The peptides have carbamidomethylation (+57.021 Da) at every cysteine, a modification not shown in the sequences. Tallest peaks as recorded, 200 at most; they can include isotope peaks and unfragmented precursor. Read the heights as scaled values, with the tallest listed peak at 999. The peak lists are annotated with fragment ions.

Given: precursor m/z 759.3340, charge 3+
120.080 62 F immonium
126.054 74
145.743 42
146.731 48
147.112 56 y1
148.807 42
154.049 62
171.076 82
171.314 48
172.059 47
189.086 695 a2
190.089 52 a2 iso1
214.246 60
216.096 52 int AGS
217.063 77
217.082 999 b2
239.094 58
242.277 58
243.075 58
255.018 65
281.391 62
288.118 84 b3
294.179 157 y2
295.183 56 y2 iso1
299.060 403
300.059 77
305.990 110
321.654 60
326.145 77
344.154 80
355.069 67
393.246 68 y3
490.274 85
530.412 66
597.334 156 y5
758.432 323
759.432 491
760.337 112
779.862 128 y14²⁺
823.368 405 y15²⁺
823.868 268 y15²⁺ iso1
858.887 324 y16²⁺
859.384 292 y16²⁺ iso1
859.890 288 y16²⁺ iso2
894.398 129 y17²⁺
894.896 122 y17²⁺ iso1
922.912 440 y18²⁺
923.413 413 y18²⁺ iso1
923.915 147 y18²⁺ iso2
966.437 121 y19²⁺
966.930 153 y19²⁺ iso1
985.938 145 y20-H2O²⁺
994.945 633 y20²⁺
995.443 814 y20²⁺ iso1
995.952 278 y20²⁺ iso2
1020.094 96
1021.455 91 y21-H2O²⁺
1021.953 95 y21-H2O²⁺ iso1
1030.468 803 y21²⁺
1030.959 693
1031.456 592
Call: SEAGSGAASSSGEDKENDGFVFK [high]
PTMs: none
Theoretical neutral mass: 2274.9877 Da
Share of listed intensity explained: 67%
Cleavages seen: 12 of 22
Species: Homo sapiens
Precursor neutral mass: 2274.980 Da
Order taken from the database: S1-E2, S10-D18, G19-F20

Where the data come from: The sample derives from Homo sapiens. Digested with trypsin. MS/MS fragmentation: HCD.